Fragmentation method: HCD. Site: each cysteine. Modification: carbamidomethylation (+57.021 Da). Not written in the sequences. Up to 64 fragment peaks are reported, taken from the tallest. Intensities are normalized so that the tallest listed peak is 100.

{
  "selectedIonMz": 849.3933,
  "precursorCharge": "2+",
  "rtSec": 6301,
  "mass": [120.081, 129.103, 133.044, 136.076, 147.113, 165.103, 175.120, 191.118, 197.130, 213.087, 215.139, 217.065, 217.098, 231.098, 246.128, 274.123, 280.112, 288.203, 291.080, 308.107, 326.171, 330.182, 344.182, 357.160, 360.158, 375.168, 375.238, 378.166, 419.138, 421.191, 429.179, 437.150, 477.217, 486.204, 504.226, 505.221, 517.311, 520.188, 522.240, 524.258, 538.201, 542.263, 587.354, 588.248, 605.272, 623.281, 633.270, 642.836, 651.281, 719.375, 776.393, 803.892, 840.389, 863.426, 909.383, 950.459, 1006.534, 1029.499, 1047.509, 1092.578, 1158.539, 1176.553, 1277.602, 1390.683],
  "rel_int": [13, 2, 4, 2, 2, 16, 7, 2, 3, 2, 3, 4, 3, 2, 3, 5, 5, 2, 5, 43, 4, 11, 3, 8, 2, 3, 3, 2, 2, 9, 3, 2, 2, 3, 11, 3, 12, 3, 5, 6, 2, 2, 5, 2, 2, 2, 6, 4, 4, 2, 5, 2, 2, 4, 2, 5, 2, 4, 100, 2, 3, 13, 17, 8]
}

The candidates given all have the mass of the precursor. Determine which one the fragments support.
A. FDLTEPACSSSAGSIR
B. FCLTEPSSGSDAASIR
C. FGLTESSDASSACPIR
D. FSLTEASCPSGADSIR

Option: B; peptide: FCLTEPSSGSDAASIR.

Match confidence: 0.99
Fragment assignments: 120.081 (imm F) | 133.044 (imm C(cam)) | 175.120 (y1) | 197.130 (internal-LT-H2O) | 213.087 (internal-TE-H2O) | 215.139 (internal-LT) | 231.098 (internal-TE) | 246.128 (internal-CL-CO) | 274.123 (internal-CL) | 280.112 (a2) | 288.203 (y2) | 308.107 (b2) | 326.171 (internal-LTE-H2O) | 344.182 (internal-LTE) | 357.160 (internal-CLT-H2O) | 375.168 (internal-CLT) | 375.238 (y3) | 421.191 (b3) | 504.226 (b4-H2O) | 517.311 (y5) | 522.240 (b4) | 524.258 (y11^2+) | 633.270 (b5-H2O) | 651.281 (b5) | 719.375 (y7) | 776.393 (y8) | 840.389 (prec-H2O^2+) | 863.426 (y9) | 950.459 (y10) | 1029.499 (y11-H2O) | 1047.509 (y11) | 1158.539 (y12-H2O) | 1176.553 (y12) | 1277.602 (y13) | 1390.683 (y14)